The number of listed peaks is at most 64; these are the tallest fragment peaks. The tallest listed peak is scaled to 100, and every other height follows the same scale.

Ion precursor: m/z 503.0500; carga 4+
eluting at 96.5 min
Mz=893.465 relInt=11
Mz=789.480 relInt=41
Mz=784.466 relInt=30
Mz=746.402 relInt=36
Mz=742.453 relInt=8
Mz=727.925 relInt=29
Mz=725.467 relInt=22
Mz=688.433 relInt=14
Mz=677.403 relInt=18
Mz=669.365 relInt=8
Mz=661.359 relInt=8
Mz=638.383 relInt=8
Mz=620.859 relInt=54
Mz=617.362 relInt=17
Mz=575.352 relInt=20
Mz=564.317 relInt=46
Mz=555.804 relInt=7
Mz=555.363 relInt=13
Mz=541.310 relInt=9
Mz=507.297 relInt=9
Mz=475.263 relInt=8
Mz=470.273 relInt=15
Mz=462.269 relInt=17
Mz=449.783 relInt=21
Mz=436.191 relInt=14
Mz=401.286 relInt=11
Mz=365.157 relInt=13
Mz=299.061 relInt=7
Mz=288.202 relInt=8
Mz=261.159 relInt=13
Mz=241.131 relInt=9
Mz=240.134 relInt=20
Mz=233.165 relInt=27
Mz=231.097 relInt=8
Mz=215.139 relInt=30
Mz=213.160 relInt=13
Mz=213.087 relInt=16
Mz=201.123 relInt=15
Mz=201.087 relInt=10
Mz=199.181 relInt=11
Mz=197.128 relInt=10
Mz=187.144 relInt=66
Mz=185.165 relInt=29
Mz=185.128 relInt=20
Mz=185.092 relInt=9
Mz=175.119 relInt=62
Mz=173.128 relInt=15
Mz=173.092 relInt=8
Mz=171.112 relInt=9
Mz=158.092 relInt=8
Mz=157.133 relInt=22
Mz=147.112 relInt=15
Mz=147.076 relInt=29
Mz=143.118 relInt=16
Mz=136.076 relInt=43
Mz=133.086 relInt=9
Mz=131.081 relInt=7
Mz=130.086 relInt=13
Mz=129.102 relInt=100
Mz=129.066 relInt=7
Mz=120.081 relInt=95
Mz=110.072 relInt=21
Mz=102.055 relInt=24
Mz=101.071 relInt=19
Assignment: LAEKLTILNDRGQGVLIR
ID confidence: near certain
Monoisotopic mass: 2008.1793 Da | Intensity explained: 30% | Backbone bonds with an ion: 12 of 17 | Species: Homo sapiens | Precursor neutral mass: 2008.171 Da
Explained peaks: y_1 175.119; y_2 288.202; y_3 401.286; y_7 742.453; y_8++ 449.783; y_9++ 507.297; y_10++ 564.317; y_11++ 620.859; y_12++ 677.403; y_13++ 727.925; y_14++ 784.466; b_2 185.128; y_1-NH3 158.092; y_10-NH3++ 555.804; b_6-H2O 638.383; a_2 157.133; imm. Q 101.071; imm. E 102.055

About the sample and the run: Species of origin: Homo sapiens. The sample: material: peripheral blood mononuclear cells; treatment: inflammatory stimulation; extract: cytoplasmic protein fraction; method: Q Exactive, shotgun LC-MS/MS. The proteins had been digested by trypsin. How were the ions fragmented? By HCD.